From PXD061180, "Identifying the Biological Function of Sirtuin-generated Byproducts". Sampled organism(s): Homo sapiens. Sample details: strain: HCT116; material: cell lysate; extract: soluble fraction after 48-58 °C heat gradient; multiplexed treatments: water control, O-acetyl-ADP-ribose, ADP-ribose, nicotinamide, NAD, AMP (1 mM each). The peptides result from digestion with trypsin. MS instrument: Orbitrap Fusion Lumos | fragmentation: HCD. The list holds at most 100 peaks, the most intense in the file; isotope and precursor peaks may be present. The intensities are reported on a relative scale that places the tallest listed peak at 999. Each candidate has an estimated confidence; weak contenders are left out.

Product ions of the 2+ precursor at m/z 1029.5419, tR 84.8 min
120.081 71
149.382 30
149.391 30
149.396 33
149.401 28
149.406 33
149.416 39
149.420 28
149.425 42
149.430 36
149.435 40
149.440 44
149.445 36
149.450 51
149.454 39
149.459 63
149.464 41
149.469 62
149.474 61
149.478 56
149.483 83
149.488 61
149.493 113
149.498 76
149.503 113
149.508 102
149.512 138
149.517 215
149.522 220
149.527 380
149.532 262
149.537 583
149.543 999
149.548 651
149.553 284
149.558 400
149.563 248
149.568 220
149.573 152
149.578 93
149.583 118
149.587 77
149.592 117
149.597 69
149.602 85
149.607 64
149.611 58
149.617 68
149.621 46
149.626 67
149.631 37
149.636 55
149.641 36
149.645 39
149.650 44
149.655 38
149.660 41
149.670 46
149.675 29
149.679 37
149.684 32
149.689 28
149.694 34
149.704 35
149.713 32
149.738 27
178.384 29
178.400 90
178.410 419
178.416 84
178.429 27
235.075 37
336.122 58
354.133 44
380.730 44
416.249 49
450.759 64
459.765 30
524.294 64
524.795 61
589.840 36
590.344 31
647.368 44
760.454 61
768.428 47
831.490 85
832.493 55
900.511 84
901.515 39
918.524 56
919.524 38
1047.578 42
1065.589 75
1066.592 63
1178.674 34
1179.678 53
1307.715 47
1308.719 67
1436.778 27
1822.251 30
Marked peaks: F immonium (120.08); y3-H2O (336.12); y3 (354.13); b3 (647.37); b4 (760.45); b5 (831.49); b5 M+1 (832.49); b6-H2O (900.51); b6-H2O M+1 (901.52); b6 (918.52); b6 M+1 (919.52); b7-H2O (1047.58); b7 (1065.59); b7 M+1 (1066.59); b8 (1178.67); b9 (1307.72); b9 M+1 (1308.72)
Candidate sequences:
#1 [+304.2071]-DINLASFIEQVAVSM[+15.9949]T	very likely
PTMs: a TMTpro tag on the N-terminus and oxidation on M15 | Protein match: Pterin-4-alpha-carbinolamine dehydratase (PCBD1, P61457) | Taxon: Homo sapiens | Observed mass: 2057.069 Da